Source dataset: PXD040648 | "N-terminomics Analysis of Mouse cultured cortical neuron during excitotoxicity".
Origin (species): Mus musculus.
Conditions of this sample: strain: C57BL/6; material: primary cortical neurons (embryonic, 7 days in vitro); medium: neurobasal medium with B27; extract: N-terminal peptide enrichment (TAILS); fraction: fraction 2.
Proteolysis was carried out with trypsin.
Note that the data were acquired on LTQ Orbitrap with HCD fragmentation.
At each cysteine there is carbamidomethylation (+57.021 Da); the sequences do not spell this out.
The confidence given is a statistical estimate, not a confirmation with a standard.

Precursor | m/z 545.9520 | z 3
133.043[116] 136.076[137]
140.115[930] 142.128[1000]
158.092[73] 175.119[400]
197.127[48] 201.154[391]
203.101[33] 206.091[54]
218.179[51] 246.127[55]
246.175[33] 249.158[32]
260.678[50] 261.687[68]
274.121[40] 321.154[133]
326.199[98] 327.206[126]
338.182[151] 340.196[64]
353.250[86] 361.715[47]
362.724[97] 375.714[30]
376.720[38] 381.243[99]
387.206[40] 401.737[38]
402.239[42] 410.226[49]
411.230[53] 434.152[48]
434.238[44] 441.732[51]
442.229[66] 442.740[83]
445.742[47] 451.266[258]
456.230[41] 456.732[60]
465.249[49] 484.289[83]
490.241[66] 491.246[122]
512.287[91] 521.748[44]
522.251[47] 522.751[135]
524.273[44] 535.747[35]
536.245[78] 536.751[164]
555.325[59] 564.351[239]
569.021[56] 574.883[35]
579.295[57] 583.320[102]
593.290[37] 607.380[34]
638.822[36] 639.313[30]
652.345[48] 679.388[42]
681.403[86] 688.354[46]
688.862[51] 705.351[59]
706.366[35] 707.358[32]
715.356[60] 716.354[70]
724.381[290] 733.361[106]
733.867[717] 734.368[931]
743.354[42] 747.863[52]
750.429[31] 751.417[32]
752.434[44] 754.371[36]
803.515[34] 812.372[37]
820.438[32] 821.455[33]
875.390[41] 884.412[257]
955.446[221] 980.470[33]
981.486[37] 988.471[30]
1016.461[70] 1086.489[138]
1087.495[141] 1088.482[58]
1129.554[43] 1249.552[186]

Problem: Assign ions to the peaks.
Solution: 175.119 y1 +R, 338.182 y2 +Y, 451.266 y3 +L, 564.351 y4 +L, 724.381 y5 +C, 884.412 y6 +C, 955.446 y7 +A, 1086.489 y8 +M, 1249.552 y9 +Y, 705.351 y10++ +K[Dimethyl:2H(4)], 733.867 y11++ +G, 681.403 b5, 752.434 b6 +A, 376.720 b6++, 456.732 b7++ +C, 536.751 b8++ +C, 593.290 b9++ +L, 158.092 y1-NH3, 321.154 y2-NH3, 434.238 y3-NH3, 707.358 y5-NH3, 142.128 a1, 218.179 internal GK[Dimethyl:2H(4)], 246.127 internal CL-CO, 274.121 internal CL, 381.243 internal GK[Dimethyl:2H(4)]Y, 387.206 internal CLL, 434.152 internal CCL, 512.287 internal GK[Dimethyl:2H(4)]YM, 133.043 Imm-C(cam), 136.076 Imm-Y, 734.368 y11++ iso1, 1087.495 y8 iso1

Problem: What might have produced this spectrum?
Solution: [Dimethyl:2H(4)]-HGK[Dimethyl:2H(4)]YMACCLLYR
Est. probability: 90%

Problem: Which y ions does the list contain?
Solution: y1, y2, y3, y4, y5, y6, y7, y8, y9, y10 and y11.

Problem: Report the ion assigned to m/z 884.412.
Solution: At m/z 884.412 the ion is y6, which denotes the last 6 residues (CCLLYR), charge 1+.

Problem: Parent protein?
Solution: Tubulin alpha-1A chain (Tuba1a, P68369), residues 309 to 320 (shared; other genes: 3).